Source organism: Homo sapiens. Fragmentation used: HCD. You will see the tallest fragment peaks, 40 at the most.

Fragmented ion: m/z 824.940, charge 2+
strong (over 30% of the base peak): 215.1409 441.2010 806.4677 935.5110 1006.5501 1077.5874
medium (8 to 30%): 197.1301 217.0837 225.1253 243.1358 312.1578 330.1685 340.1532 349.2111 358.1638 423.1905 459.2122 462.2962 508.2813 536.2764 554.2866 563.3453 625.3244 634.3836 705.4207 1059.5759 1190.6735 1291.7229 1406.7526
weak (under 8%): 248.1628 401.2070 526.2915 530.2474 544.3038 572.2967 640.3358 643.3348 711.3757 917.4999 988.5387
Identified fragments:
248.1628 y2 +TK
349.2111 y3 +T
462.2962 y4 +L
563.3453 y5 +T
634.3836 y6 +A
705.4207 y7 +A
806.4677 y8 +T
935.5110 y9 +E
1006.5501 y10 +A
1077.5874 y11 +A
1190.6735 y12 +L
1291.7229 y13 +T
1406.7526 y14 +D
243.1358 b2 +EL
358.1638 b3 +D
459.2122 b4 +T
572.2967 b5 +L
643.3348 b6 +A
917.4999 y9-H2O
988.5387 y10-H2O
1059.5759 y11-H2O
225.1253 b2-H2O
340.1532 b3-H2O
441.2010 b4-H2O
554.2866 b5-H2O
625.3244 b6-H2O
215.1409 a2
330.1685 a3
544.3038 a5
217.0837 internal DT
401.2070 internal DTLA
Call: ELDTLAAETAATLTTK
Estimated confidence: confident
Molecular formula: C70H121N17O28 | Calculated mass: 1647.8567 Da | Explained intensity: 86% | Bond coverage: 13 of 15 | Protein match: Ribonucleoside-diphosphate reductase large subunit (RRM1, P23921) | Position in protein: 55-70 | Protein's organism: Homo sapiens | Neutral mass: 1647.865 Da